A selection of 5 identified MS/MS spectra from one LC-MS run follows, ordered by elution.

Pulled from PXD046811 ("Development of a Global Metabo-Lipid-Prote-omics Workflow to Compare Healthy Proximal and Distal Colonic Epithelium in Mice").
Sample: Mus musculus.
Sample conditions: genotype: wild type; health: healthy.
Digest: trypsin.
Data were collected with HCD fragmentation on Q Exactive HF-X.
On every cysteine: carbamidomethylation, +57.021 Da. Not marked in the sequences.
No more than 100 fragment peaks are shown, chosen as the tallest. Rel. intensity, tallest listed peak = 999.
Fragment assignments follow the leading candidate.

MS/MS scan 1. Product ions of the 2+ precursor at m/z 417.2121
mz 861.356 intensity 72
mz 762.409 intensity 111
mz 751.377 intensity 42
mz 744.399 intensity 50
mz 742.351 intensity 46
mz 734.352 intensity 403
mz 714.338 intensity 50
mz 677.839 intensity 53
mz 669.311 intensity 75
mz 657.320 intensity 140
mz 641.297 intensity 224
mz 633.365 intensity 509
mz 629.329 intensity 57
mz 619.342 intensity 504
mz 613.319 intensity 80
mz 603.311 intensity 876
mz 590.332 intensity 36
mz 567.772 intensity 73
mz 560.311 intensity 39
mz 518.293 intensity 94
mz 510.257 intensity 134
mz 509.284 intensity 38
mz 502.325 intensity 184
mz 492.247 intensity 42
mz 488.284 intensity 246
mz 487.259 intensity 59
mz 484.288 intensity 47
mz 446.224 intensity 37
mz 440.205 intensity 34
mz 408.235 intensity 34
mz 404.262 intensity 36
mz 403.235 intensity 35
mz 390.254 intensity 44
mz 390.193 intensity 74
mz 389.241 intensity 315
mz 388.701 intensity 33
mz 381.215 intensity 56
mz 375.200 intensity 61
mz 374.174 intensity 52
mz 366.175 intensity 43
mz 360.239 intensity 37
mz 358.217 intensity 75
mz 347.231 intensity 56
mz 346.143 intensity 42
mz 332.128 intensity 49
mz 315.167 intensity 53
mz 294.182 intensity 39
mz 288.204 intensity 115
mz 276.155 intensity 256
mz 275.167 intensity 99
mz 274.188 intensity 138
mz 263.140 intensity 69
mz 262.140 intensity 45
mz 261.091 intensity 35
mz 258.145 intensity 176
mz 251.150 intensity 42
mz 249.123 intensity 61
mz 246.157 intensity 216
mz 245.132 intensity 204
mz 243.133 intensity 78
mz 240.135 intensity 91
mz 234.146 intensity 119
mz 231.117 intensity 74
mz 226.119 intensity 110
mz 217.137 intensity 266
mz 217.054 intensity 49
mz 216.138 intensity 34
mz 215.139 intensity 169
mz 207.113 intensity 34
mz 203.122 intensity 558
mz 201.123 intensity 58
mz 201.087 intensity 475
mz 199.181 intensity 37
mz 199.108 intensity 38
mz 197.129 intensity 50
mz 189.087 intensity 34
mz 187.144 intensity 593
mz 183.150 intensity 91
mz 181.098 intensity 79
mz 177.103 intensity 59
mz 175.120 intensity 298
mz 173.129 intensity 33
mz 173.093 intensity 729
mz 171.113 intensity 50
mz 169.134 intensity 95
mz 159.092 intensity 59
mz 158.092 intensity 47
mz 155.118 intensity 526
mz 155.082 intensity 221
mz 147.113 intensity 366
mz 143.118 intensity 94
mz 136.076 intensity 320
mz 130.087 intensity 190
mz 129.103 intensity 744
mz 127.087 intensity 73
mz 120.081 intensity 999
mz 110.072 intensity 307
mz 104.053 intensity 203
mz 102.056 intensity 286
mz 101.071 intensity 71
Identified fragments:
| m/z | ion |
|---|---|
| 175.120 | y1 +R |
| 246.157 | y2 +A |
| 375.200 | y3 +E |
| 488.284 | y4 +L |
| 603.311 | y5 +D |
| 734.352 | y6 +M |
| 231.117 | b2 +VM |
| 346.143 | b3 +D |
| 158.092 | y1-NH3 |
| 641.297 | b6-H2O |
| 203.122 | a2 |
| 102.056 | E immonium |
| 104.053 | M immonium |
ID: VMDLEAR
Confidence: 0.99
Next best: none
Residues the ladder does not order: none

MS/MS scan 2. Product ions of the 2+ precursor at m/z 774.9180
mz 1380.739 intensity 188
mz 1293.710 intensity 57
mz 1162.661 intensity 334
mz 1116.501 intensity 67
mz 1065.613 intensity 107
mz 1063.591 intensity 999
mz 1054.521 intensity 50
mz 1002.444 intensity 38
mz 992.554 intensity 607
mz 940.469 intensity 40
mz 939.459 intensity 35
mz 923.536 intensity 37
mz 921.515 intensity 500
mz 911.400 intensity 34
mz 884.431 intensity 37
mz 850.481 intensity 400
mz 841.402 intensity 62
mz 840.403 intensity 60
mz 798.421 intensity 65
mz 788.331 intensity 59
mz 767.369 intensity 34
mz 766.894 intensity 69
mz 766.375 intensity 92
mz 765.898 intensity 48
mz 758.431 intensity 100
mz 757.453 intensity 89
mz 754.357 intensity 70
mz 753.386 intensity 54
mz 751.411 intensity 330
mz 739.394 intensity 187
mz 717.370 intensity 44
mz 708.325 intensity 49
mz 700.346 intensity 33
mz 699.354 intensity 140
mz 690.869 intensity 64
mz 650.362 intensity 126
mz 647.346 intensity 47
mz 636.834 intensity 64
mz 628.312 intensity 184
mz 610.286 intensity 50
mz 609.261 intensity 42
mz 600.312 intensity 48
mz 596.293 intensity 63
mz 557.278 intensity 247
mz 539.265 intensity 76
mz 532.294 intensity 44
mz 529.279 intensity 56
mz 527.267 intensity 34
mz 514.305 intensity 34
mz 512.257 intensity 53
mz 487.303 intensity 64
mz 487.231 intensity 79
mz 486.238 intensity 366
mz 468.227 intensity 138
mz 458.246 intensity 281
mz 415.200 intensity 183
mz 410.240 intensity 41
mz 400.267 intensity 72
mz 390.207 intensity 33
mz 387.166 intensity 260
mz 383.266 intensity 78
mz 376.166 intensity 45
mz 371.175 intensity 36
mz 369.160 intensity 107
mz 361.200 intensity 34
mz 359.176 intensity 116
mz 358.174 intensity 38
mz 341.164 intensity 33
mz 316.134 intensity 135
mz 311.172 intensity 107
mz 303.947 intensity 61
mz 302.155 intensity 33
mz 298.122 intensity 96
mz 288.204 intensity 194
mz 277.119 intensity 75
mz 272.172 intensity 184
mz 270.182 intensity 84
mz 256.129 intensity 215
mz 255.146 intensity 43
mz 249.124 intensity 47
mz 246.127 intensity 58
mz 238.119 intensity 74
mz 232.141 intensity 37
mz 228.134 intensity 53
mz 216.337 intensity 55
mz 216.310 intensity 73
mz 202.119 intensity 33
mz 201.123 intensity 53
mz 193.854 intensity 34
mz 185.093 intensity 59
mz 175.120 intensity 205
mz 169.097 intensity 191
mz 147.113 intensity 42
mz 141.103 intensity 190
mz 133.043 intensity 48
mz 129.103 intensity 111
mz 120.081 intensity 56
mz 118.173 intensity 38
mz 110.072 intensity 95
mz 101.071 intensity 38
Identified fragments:
| m/z | ion |
|---|---|
| 175.120 | y1 +R |
| 272.172 | y2 +P |
| 400.267 | y3 +K |
| 487.303 | y4 +S |
| 650.362 | y5 +Y |
| 751.411 | y6 +T |
| 850.481 | y7 +V |
| 921.515 | y8 +A |
| 992.554 | y9 +A |
| 1063.591 | y10 +A |
| 532.294 | y10++ |
| 1162.661 | y11 +V |
| 1293.710 | y12 +M |
| 647.346 | y12++ |
| 1380.739 | y13 +S |
| 690.869 | y13++ |
| 739.394 | y14++ +P |
| 169.097 | b2 +AP |
| 256.129 | b3 +S |
| 387.166 | b4 +M |
| 486.238 | b5 +V |
| 557.278 | b6 +A |
| 628.312 | b7 +A |
| 699.354 | b8 +A |
| 798.421 | b9 +V |
| 255.146 | y2-NH3 |
| 238.119 | b3-H2O |
| 369.160 | b4-H2O |
| 468.227 | b5-H2O |
| 539.265 | b6-H2O |
| 141.103 | a2 |
| 228.134 | a3 |
| 359.176 | a4 |
| 458.246 | a5 |
| 529.279 | a6 |
| 185.093 | int PS |
| 201.123 | int VT |
| 298.122 | int PSM-H2O |
| 302.155 | int MVA |
| 316.134 | int PSM |
| 415.200 | int PSMV |
ID: APSMVAAAVTYSKPR
Confidence: 0.99
Next best: none
Residues the ladder does not order: none

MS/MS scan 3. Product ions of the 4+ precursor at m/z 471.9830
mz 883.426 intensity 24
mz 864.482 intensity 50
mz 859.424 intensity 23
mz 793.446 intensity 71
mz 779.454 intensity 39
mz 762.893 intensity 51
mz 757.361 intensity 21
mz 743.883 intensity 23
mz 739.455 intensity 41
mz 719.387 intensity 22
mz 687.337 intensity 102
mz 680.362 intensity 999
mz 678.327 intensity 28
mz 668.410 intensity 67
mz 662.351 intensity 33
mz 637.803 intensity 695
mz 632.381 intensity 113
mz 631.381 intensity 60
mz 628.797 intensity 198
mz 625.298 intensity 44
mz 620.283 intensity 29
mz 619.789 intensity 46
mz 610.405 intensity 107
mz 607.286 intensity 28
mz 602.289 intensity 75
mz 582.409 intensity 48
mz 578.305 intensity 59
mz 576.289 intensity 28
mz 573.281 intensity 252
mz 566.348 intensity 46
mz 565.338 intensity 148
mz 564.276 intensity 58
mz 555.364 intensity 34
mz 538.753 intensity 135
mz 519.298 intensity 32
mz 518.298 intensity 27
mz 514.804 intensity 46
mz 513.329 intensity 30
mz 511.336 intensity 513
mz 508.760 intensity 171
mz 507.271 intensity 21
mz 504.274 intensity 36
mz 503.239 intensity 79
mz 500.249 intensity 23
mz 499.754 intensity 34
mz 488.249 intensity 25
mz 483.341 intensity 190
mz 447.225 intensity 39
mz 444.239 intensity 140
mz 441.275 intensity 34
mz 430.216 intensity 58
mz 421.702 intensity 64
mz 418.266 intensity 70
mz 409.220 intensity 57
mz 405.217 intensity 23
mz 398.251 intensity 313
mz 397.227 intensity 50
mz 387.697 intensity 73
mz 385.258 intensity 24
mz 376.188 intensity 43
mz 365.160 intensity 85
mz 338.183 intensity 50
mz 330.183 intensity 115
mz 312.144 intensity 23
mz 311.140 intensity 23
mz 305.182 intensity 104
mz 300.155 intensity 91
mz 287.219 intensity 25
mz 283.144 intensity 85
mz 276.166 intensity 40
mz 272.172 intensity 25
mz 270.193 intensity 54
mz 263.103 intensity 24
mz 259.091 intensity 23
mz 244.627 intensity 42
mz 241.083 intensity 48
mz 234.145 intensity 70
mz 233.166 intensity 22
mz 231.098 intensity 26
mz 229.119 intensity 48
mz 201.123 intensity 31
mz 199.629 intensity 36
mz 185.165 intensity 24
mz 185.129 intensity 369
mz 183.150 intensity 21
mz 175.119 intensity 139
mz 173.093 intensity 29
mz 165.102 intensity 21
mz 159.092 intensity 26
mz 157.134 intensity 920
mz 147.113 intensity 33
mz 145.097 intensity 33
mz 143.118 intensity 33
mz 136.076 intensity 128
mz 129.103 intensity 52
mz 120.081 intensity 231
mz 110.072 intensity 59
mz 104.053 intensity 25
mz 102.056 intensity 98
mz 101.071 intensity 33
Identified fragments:
| m/z | ion |
|---|---|
| 175.119 | y1 +R |
| 338.183 | y2 +Y |
| 409.220 | y3 +A |
| 625.298 | y5 +DT |
| 405.217 | y7++ +IA |
| 365.160 | b6++ |
| 421.702 | b7++ +I |
| 503.239 | b8++ +Y |
| 538.753 | b9++ +A |
| 607.286 | y5-H2O |
| 678.327 | y6-H2O |
| 687.337 | y12-NH3++ |
| 102.056 | E immonium |
| 104.053 | M immonium |
| 110.072 | H immonium |
| 136.076 | Y immonium |
ID: HEMPPHIYAIADTAYR
Confidence: 0.90
Next best: none
Residues the ladder does not order: H1-H6, I10-A11, D12-T13

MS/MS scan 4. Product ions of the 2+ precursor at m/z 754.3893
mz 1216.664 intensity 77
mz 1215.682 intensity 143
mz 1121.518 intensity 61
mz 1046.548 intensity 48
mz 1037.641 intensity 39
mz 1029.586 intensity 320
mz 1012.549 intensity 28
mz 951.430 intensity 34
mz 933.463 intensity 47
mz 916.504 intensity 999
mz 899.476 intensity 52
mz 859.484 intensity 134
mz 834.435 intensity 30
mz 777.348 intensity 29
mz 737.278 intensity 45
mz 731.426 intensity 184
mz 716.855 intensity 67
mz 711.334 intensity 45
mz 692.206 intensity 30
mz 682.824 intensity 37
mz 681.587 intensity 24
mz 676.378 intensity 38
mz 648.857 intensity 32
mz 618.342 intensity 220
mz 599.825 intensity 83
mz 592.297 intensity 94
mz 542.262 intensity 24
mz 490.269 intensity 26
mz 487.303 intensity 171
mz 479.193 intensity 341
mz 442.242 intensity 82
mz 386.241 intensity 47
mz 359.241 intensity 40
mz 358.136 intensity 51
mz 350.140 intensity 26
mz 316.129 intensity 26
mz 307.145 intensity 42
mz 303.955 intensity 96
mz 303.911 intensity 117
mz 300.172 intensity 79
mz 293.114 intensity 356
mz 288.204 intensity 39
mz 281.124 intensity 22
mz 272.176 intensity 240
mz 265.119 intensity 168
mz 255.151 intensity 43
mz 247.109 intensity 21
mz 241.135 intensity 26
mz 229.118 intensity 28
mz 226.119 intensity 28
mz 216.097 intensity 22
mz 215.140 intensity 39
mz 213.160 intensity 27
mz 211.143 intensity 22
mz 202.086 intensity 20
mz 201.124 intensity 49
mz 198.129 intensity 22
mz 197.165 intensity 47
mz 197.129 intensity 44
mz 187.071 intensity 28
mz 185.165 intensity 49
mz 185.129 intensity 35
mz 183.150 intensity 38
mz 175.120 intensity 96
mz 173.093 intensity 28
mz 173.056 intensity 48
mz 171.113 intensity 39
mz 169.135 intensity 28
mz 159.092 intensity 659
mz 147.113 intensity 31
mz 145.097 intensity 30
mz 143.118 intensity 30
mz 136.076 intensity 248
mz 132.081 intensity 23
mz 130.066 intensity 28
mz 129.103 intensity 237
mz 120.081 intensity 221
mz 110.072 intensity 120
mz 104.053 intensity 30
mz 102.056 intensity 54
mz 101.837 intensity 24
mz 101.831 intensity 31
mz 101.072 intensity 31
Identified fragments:
| m/z | ion |
|---|---|
| 175.120 | y1 +R |
| 288.204 | y2 +L |
| 359.241 | y3 +A |
| 487.303 | y5 +GA |
| 618.342 | y6 +M |
| 731.426 | y7 +L |
| 859.484 | y8 +Q |
| 916.504 | y9 +G |
| 1029.586 | y10 +I |
| 1215.682 | y11 +W |
| 293.114 | b2 +YE |
| 479.193 | b3 +W |
| 899.476 | y9-NH3 |
| 599.825 | y11-NH3++ |
| 265.119 | a2 |
| 143.118 | int IG-CO |
| 171.113 | int IG |
| 185.129 | int AL |
| 272.176 | int WI-CO |
| 300.172 | int WI |
| 316.129 | int EW |
| 101.072 | Q immonium |
| 102.056 | E immonium |
| 104.053 | M immonium |
| 136.076 | Y immonium |
| 159.092 | W immonium |
ID: YEWIGQLMGAALR
Confidence: 0.99
Next best: none
Residues the ladder does not order: Y1-E2, G9-A10

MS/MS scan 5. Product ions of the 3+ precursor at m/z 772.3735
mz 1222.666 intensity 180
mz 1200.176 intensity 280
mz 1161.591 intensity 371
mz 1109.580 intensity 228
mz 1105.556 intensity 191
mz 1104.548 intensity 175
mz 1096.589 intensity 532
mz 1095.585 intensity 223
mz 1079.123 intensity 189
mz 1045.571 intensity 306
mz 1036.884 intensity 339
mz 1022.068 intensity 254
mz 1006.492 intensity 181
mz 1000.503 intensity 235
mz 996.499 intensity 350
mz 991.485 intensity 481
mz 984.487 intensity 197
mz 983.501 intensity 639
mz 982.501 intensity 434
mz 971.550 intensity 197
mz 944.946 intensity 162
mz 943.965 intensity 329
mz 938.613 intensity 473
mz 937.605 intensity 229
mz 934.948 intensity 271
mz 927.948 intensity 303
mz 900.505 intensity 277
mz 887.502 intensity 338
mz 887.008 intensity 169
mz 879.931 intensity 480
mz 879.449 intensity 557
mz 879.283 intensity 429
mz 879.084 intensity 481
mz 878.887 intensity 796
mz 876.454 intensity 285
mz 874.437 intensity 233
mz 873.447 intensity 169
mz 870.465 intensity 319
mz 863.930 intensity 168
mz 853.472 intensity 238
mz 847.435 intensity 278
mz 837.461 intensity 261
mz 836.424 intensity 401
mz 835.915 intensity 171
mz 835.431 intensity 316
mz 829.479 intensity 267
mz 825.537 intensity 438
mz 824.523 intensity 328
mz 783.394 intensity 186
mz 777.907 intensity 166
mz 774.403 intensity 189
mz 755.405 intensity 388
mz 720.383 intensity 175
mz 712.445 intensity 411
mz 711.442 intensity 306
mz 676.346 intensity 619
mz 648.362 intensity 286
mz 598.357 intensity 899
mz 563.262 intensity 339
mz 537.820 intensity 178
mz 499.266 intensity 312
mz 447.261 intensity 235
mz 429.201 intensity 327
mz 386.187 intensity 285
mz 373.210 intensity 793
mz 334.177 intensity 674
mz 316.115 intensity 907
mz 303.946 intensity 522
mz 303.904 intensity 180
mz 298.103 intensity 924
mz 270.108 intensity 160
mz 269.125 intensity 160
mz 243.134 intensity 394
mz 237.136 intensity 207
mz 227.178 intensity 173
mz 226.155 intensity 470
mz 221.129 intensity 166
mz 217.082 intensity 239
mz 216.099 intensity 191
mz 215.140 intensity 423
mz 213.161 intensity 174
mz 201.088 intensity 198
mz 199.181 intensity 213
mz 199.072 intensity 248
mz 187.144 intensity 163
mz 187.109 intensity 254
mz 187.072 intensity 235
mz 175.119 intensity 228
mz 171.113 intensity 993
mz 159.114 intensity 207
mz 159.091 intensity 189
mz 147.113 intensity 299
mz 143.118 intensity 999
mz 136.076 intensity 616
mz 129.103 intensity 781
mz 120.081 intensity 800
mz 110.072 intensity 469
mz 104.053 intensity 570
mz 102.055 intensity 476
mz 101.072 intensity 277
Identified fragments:
| m/z | ion |
|---|---|
| 147.113 | y1 +K |
| 499.266 | y5 |
| 783.394 | y7 +FH |
| 996.499 | y9 +NV |
| 1109.580 | y10 +I |
| 1222.666 | y11 +L |
| 835.915 | y15++ |
| 879.449 | y16++ +S |
| 943.965 | y17++ +E |
| 1000.503 | y18++ +L |
| 187.072 | b2 +(+42.01)-GS |
| 316.115 | b3 +E |
| 429.201 | b4 +L |
| 129.103 | y1-H2O |
| 187.109 | y2-NH3 |
| 847.435 | y16-CH4SO++ |
| 934.948 | y17-H2O++ |
| 991.485 | y18-H2O++ |
| 298.103 | b3-H2O |
| 102.055 | E immonium |
| 104.053 | M immonium |
| 110.072 | H immonium |
| 120.081 | F immonium |
ID: (+42.01)-GSELESAM(+15.99)ETLINVFHAHSGK
Confidence: 0.99
Next best: none
Residues the ladder does not order: G1-S2, A7-T10, N13-V14, F15-H16, A17-G20
Likely also present: SVFIIFFQGDQLK (2+), giving b3 334.177, b4 447.261, y7 835.431, y8 982.501, y9 1095.585